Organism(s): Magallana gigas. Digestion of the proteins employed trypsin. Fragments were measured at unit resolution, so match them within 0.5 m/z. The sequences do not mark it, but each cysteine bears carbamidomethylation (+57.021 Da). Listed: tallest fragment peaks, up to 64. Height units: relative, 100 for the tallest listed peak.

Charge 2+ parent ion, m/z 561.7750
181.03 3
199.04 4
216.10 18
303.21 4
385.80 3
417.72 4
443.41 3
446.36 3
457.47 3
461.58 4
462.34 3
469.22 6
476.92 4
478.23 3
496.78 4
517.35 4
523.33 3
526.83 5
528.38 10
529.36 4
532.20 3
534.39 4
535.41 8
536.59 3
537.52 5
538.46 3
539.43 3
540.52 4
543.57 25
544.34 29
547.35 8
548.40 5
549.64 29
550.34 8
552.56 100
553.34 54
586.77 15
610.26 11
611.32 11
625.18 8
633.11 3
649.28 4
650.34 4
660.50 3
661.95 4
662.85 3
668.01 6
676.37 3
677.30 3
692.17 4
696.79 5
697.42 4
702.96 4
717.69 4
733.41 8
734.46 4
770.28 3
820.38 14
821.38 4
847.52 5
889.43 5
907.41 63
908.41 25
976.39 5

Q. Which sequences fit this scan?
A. SQSSGETWIK
Reliability: high

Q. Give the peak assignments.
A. 446.36 y3 +WIK; 547.35 y4 +T; 676.37 y5 +E; 733.41 y6 +G; 820.38 y7 +S; 907.41 y8 +S; 216.10 b2 +SQ; 303.21 b3 +S; 677.30 b7; 976.39 b9 +WI; 889.43 y8-H2O; 199.04 b2-NH3; 649.28 a7; 552.56 parent-H2O++; 734.46 y6 isotope; 821.38 y7 isotope; 908.41 y8 isotope

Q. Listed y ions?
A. y3, y4, y5, y6, y7 and y8.

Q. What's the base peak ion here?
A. m/z 552.56 represents parent-H2O++, namely the whole peptide after loss of water.

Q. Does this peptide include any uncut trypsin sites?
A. Missed cleavages: none.

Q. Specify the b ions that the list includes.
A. b2, b3, b7 and b9.